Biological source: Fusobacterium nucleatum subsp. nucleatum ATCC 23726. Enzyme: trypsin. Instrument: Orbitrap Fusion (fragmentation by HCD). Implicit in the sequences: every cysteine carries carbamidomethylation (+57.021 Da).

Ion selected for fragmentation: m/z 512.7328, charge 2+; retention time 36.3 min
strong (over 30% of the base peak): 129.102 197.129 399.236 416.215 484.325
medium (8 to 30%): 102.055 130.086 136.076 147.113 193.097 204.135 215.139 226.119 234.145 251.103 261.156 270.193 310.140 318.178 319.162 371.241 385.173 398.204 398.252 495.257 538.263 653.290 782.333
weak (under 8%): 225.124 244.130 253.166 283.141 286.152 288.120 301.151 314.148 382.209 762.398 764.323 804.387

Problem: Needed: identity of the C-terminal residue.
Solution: Lysine (K).

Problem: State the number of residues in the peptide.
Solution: Peptide length = 9 residues.

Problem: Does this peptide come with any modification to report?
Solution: Yes, this peptide has deamidation on N4.

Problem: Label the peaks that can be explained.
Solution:
102.06	a(1)+
129.10	y(1)-H2O+
130.09	y(1)-NH3+
136.08	imm(Y)
147.11	y(1)+
215.14	a(2)+
225.12	b(2)-H2O+
244.13	y(2)-NH3+
261.16	y(2)+
301.15	y(3)-NH3+
318.18	y(3)+
538.26	y(5)+
653.29	y(6)+
782.33	y(7)+

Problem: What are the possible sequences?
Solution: ELEN(deam)GYGNK
Probability correct: 99%
Alternatives: none in contention

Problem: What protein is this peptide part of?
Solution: UDP-N-acetylmuramate--L-alanine ligase (murC, Q8RDQ2), residues 323 to 331.

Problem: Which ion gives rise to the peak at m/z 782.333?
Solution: The ion observed at m/z 782.333 is y(7)+. It represents the last 7 residues (ENGYGNK), charge 1+.

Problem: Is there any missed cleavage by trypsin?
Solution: The peptide contains none.